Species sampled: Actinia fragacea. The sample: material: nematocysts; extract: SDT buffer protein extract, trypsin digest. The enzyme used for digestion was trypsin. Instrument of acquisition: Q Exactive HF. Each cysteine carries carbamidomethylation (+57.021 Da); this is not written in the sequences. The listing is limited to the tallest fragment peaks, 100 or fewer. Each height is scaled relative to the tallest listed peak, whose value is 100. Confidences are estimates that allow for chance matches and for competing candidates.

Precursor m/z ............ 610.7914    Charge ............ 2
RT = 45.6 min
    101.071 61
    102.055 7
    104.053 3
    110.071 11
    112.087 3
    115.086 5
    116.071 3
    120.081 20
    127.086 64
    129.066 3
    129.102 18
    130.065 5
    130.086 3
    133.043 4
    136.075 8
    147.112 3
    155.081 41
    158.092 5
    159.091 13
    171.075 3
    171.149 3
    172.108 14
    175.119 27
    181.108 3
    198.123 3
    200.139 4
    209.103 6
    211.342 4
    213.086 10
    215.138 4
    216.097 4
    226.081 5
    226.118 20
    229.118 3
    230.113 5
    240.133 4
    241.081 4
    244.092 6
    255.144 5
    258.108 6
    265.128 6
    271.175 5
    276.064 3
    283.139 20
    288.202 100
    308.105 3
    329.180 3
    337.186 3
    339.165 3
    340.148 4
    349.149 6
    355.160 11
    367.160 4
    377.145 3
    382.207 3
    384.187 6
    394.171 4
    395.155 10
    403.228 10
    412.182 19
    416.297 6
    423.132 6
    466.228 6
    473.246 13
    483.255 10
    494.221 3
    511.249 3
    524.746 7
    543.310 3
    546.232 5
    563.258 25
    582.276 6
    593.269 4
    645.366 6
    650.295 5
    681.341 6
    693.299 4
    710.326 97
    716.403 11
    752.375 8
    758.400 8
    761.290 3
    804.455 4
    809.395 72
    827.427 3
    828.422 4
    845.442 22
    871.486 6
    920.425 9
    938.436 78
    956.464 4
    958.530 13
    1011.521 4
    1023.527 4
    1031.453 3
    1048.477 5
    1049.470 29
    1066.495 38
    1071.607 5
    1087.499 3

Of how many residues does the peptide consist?
Residue count: 10.

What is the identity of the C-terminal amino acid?
Arginine, R.

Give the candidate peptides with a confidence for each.
GPQEVFCDLR
Confidence: near certain, 99%

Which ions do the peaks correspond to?
101.07: imm(Q), 102.06: imm(E), 112.09: imm(R-NH3), 120.08: imm(F), 127.09: a2, 133.04: imm(C(cam)), 155.08: b2, 158.09: y1-NH3, 175.12: y1, 198.12: internal PQ-CO, 226.12: internal PQ, 229.12: internal EV, 230.11: internal QE-CO, 255.14: a3, 258.11: internal QE, 265.13: b3-H2O, 271.18: y2-NH3, 276.06: internal CD, 283.14: b3, 288.20: y2, 308.11: internal FC, 355.16: internal PQE, 384.19: a4, 394.17: b4-H2O, 395.16: b4-NH3, 403.23: y3, 412.18: b4, 423.13: internal FCD, 483.26: a5, 494.22: b5-NH3, 511.25: b5, 524.75: y8-H2O(2+), 546.23: y4-NH3, 563.26: y4, 582.28: y9(2+), 693.30: y5-NH3, 710.33: y5, 809.40: y6, 920.43: y7-H2O, 938.44: y7, 1048.48: y8-H2O, 1049.47: y8-NH3, 1066.50: y8

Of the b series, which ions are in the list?
b2, b3, b4 and b5.

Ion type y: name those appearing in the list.
y1, y2, y3, y4, y5, y6, y7, y8 and y9.